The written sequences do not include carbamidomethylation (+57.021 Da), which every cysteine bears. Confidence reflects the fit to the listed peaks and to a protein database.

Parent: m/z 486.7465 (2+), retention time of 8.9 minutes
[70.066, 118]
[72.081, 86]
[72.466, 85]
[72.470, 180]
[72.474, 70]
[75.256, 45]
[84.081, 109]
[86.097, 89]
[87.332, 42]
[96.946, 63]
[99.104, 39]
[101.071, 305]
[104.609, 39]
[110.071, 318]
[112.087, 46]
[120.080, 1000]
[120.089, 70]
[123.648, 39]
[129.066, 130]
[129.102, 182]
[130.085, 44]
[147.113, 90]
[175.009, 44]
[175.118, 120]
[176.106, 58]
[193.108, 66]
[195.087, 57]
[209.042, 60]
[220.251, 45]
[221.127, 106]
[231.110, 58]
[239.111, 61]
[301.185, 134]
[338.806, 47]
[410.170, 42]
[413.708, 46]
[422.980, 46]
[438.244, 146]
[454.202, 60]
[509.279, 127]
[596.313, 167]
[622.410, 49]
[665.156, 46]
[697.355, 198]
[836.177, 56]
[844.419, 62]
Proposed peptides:
* GAFTSAHGPK (confidence 0.99)
Modifications: none | Elemental formula: C43H65N13O13 | Monoisotopic mass: 971.4825 Da
Fragment matches:
ion	m/z
P immonium	70.066
K-NH3 immonium	84.081
a2	101.071
H immonium	110.071
F immonium	120.080
b2	129.066
y1-H2O	129.102
y1-NH3	130.085
y1	147.113
int HG	195.087
y3	301.185
y8-H2O²⁺	413.708
y4	438.244
y5	509.279
y6	596.313
y7	697.355
y8	844.419

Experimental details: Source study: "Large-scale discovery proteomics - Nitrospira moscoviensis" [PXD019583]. The sample was taken from Nitrospira moscoviensis. Recorded for this sample: run type: fraction series; strain: M-1; genome: NZ_CP011801.1; material: cells; medium: NOB mineral salts medium with nitrite; setting: membrane bioreactor, steady state; extract: soluble protein fraction, high pH reversed-phase fractionated; fraction: high pH fraction 3. Protease for the digest: trypsin. Acquisition was done on Q Exactive.